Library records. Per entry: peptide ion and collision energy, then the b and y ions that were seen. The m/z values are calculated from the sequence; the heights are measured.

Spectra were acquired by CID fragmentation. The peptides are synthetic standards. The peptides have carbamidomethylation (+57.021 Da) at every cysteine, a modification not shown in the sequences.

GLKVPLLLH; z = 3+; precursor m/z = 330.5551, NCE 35
- 156.077  11 (y_1)
- 171.113  5 (b_2)
- 191.626  4 (y_3²⁺)
- 248.168  21 (y_4²⁺)
- 269.161  15 (y_2)
- 296.694  19 (y_5²⁺)
- 299.208  2 (b_3)
- 304.710  36 (b_6²⁺)
- 361.252  9 (b_7²⁺)
- 382.245  100 (y_3)
- 398.276  16 (b_4)
- 410.276  41 (y_7²⁺)
- 495.329  34 (y_4)
- 592.382  2 (y_5)
- 608.413  6 (b_6)

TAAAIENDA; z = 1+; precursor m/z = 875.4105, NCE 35
- 315.166  3 (b_4)
- 319.125  2 (y_3)
- 428.250  18 (b_5)
- 448.167  8 (y_4)
- 557.293  16 (b_6)
- 561.251  12 (y_5)
- 632.289  11 (y_6)
- 671.336  12 (b_7)
- 703.326  27 (y_7)
- 786.363  100 (b_8)

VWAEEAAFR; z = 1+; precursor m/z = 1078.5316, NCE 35
- 322.187  4 (y_2)
- 393.224  5 (y_3)
- 464.262  85 (y_4)
- 486.235  5 (b_4)
- 593.304  100 (y_5)
- 615.277  16 (b_5)
- 686.314  29 (b_6)
- 722.347  15 (y_6)
- 757.352  37 (b_7)
- 793.384  23 (y_7)
- 904.420  37 (b_8)
- 979.463  19 (y_8)

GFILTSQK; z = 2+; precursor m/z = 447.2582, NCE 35
- 147.113  3 (y_1)
- 205.097  27 (b_2)
- 275.171  2 (y_2)
- 318.181  45 (b_3)
- 345.213  33 (y_6²⁺)
- 362.203  27 (y_3)
- 418.747  3 (y_7²⁺)
- 431.265  34 (b_4)
- 463.251  59 (y_4)
- 532.313  17 (b_5)
- 576.335  100 (y_5)
- 619.345  3 (b_6)
- 689.419  72 (y_6)
- 747.404  5 (b_7)

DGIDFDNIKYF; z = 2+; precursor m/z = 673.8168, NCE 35
- 286.140  11 (b_3)
- 329.150  72 (y_2)
- 342.689  2 (y_5²⁺)
- 401.167  13 (b_4)
- 457.245  80 (y_3)
- 473.737  2 (y_7²⁺)
- 509.746  4 (b_9²⁺)
- 531.251  3 (y_8²⁺)
- 548.235  15 (b_5)
- 570.329  14 (y_4)
- 587.793  15 (y_9²⁺)
- 591.277  20 (b_10²⁺)
- 616.303  12 (y_10²⁺)
- 663.262  7 (b_6)
- 684.372  12 (y_5)
- 777.305  9 (b_7)
- 799.398  34 (y_6)
- 890.389  90 (b_8)
- 946.467  30 (y_7)
- 1018.484  100 (b_9)
- 1061.494  65 (y_8)
- 1181.547  51 (b_10)

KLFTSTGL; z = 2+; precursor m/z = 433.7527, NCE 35
- 132.102  12 (y_1)
- 189.123  43 (y_2)
- 242.186  31 (b_2)
- 290.171  31 (y_3)
- 368.205  4 (b_7²⁺)
- 377.203  49 (y_4)
- 389.255  94 (b_3)
- 478.251  100 (y_5)
- 490.302  57 (b_4)
- 577.334  33 (b_5)
- 625.319  65 (y_6)
- 678.382  67 (b_6)
- 735.404  84 (b_7)

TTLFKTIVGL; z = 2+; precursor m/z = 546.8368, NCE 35
- 189.123  19 (y_2)
- 203.103  16 (b_2)
- 288.192  16 (y_3)
- 316.187  6 (b_3)
- 389.247  2 (y_7²⁺)
- 401.276  2 (y_4)
- 403.245  1 (b_7²⁺)
- 445.789  30 (y_8²⁺)
- 452.779  5 (b_8²⁺)
- 463.255  17 (b_4)
- 481.289  12 (b_9²⁺)
- 496.313  9 (y_9²⁺)
- 502.324  28 (y_5)
- 591.350  8 (b_5)
- 630.419  28 (y_6)
- 692.398  2 (b_6)
- 777.487  68 (y_7)
- 805.482  29 (b_7)
- 890.571  100 (y_8)
- 904.550  74 (b_8)
- 961.572  12 (b_9)

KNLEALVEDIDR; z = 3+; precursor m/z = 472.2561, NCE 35
- 175.119  7 (y_1)
- 259.632  3 (y_4²⁺)
- 290.146  18 (y_2)
- 324.153  25 (y_5²⁺)
- 335.200  17 (b_6²⁺)
- 356.229  2 (b_3)
- 373.688  52 (y_6²⁺)
- 384.734  93 (b_7²⁺)
- 403.230  18 (y_3)
- 430.230  3 (y_7²⁺)
- 449.256  34 (b_8²⁺)
- 465.748  2 (y_8²⁺)
- 485.272  3 (b_4)
- 506.769  22 (b_9²⁺)
- 518.257  59 (y_4)
- 530.269  1 (y_9²⁺)
- 556.309  20 (b_5)
- 563.311  13 (b_10²⁺)
- 586.812  2 (y_10²⁺)
- 620.825  3 (b_11²⁺)
- 643.833  2 (y_11²⁺)
- 647.299  100 (y_5)
- 669.393  78 (b_6)
- 746.368  16 (y_6)
- 768.461  32 (b_7)
- 897.504  2 (b_8)
- 1012.531  1 (b_9)

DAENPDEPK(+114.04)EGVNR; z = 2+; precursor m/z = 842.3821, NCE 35
- 289.162  6 (y_2)
- 316.114  3 (b_3)
- 430.157  10 (b_4)
- 445.252  18 (y_4)
- 457.246  6 (y_7²⁺)
- 527.210  1 (b_5)
- 574.294  16 (y_5)
- 579.281  2 (y_9²⁺)
- 627.807  54 (y_10²⁺)
- 642.237  8 (b_6)
- 684.829  32 (y_11²⁺)
- 749.350  8 (y_12²⁺)
- 755.326  3 (b_13²⁺)
- 771.279  29 (b_7)
- 784.869  25 (y_13²⁺)
- 816.432  5 (y_6)
- 913.485  100 (y_7)
- 1042.528  21 (y_8)
- 1110.470  4 (b_9)
- 1157.555  5 (y_9)
- 1239.512  11 (b_10)
- 1254.607  57 (y_10)
- 1368.650  3 (y_11)
- 1395.602  2 (b_12)
- 1509.645  2 (b_13)

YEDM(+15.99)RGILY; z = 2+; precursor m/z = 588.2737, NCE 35
- 182.081  11 (y_1)
- 293.113  13 (b_2)
- 295.165  32 (y_2)
- 408.249  6 (y_3)
- 441.195  10 (b_7²⁺)
- 497.737  100 (b_8²⁺)
- 506.742  15 (y_8²⁺)
- 555.176  2 (b_4)
- 621.372  2 (y_5)
- 711.277  5 (b_5)
- 768.298  6 (b_6)
- 881.382  70 (b_7)
- 883.434  27 (y_7)
- 994.466  30 (b_8)
- 1012.477  2 (y_8)

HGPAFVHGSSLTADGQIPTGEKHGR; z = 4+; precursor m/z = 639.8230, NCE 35
- 195.088  3 (b_2)
- 232.140  2 (y_2)
- 249.151  2 (y_4²⁺)
- 249.463  1 (b_7³⁺)
- 255.627  1 (b_5²⁺)
- 262.140  2 (y_7³⁺)
- 292.140  2 (b_3)
- 294.491  2 (y_8³⁺)
- 297.480  1 (b_9³⁺)
- 313.672  1 (y_5²⁺)
- 326.491  2 (b_10³⁺)
- 332.186  2 (y_9³⁺)
- 342.183  2 (y_6²⁺)
- 363.178  2 (b_4)
- 364.186  1 (b_11³⁺)
- 369.199  13 (y_3)
- 373.690  16 (b_7²⁺)
- 374.872  2 (y_10³⁺)
- 392.707  2 (y_7²⁺)
- 393.879  3 (y_11³⁺)
- 397.868  5 (b_12³⁺)
- 402.201  9 (b_8²⁺)
- 421.547  2 (b_13³⁺)
- 432.221  8 (y_12³⁺)
- 441.233  45 (y_8²⁺)
- 445.717  6 (b_9²⁺)
- 455.901  4 (y_13³⁺)
- 459.890  3 (b_14³⁺)
- 478.897  7 (b_15³⁺)
- 489.233  12 (b_10²⁺)
- 497.294  12 (y_4)
- 510.246  11 (b_5)
- 521.583  3 (b_16³⁺)
- 527.278  3 (y_15³⁺)
- 545.775  10 (b_11²⁺)
- 556.288  2 (y_16³⁺)
- 559.278  5 (b_17³⁺)
- 561.804  9 (y_10²⁺)
- 585.299  3 (y_17³⁺)
- 590.315  27 (y_11²⁺)
- 591.629  17 (b_18³⁺)
- 596.299  21 (b_12²⁺)
- 604.306  10 (y_18³⁺)
- 609.314  27 (b_6)
- 625.311  7 (b_19³⁺)
- 626.337  8 (y_5)
- 631.817  43 (b_13²⁺)
- 647.829  3 (y_12²⁺)
- 649.993  7 (y_19³⁺)
- 683.358  22 (y_6)
- 687.333  2 (b_21³⁺)
- 689.331  31 (b_14²⁺)
- 717.842  7 (b_15²⁺)
- 730.031  2 (b_22³⁺)
- 732.038  6 (y_21³⁺)
- 733.871  28 (y_14²⁺)
- 746.373  6 (b_7)
- 755.717  2 (y_22³⁺)
- 775.717  4 (b_23³⁺)
- 781.871  100 (b_16²⁺)
- 784.406  7 (y_7)
- 788.068  33 (y_23³⁺)
- 790.413  13 (y_15²⁺)
- 794.724  6 (b_24³⁺)
- 803.395  4 (b_8)
- 807.075  27 (y_24³⁺)
- 833.929  15 (y_16²⁺)
- 838.413  26 (b_17²⁺)
- 877.445  15 (y_17²⁺)
- 881.459  89 (y_8)
- 890.427  3 (b_9)
- 905.956  40 (y_18²⁺)
- 965.974  2 (b_20²⁺)
- 974.485  5 (y_19²⁺)
- 977.459  1 (b_10)
- 994.543  5 (y_9)
- 1030.495  4 (b_21²⁺)
- 1090.543  1 (b_11)
- 1094.543  2 (b_22²⁺)
- 1179.623  2 (y_11)
- 1181.599  3 (y_23²⁺)

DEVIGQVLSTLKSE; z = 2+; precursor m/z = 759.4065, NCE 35
- 235.092  19 (y_2)
- 245.077  18 (b_2)
- 344.145  34 (b_3)
- 363.187  35 (y_3)
- 438.755  2 (y_8²⁺)
- 457.229  21 (b_4)
- 476.271  13 (y_4)
- 514.251  8 (b_5)
- 577.319  23 (y_5)
- 587.838  9 (y_11²⁺)
- 637.372  11 (y_12²⁺)
- 642.309  39 (b_6)
- 664.351  100 (y_6)
- 685.880  46 (b_13²⁺)
- 701.893  5 (y_13²⁺)
- 741.378  76 (b_7)
- 777.435  36 (y_7)
- 854.462  74 (b_8)
- 876.504  19 (y_8)
- 941.494  23 (b_9)
- 1004.562  10 (y_9)
- 1042.542  11 (b_10)
- 1061.584  75 (y_10)
- 1155.626  50 (b_11)
- 1174.668  35 (y_11)
- 1273.736  6 (y_12)
- 1283.721  40 (b_12)
- 1370.753  6 (b_13)